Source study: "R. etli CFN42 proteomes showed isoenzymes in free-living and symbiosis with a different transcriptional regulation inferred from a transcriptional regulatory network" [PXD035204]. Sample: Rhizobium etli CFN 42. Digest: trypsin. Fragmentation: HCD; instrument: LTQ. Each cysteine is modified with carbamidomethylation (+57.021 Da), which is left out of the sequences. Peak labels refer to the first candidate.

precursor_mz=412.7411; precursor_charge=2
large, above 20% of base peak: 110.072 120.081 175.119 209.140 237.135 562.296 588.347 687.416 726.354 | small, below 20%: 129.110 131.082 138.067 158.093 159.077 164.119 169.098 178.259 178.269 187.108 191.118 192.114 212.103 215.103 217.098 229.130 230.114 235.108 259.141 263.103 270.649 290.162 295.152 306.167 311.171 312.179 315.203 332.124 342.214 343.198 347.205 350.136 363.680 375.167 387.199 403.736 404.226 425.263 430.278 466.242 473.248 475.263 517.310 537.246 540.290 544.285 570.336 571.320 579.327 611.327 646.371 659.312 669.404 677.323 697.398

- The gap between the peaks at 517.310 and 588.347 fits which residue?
  With a residue mass of 71.037, alanine (A) matches the gap of 71.037.

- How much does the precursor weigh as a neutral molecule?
  A neutral mass of 823.468 Da follows from (m/z − 1.00728) × 2.

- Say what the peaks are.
  y6	588.347
a2	209.140
immonium H	110.072
y7	687.416
b2	237.135
y1	175.119
p-NH3²⁺	404.226
y5	517.310
internal-ASA-H2O	212.103
y2-NH3	229.130
y6-H2O	570.336
y1-NH3	158.093
internal-ASAL	343.198
internal-AS	159.077
y6-NH3	571.320
y3-NH3	342.214
y4	430.278
internal-ASA	230.114
internal-AS-CO	131.082
y7-H2O	669.404
b6	579.327
p-H2O²⁺	403.736
b5	466.242

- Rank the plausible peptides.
  HVASALAR - 0.99

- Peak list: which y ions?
  y1, y4, y5, y6 and y7.

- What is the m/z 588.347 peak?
  m/z 588.347 = y6; the last 6 residues (ASALAR), charge 1+.

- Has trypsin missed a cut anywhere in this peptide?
  None.

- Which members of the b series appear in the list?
  b2, b5 and b6.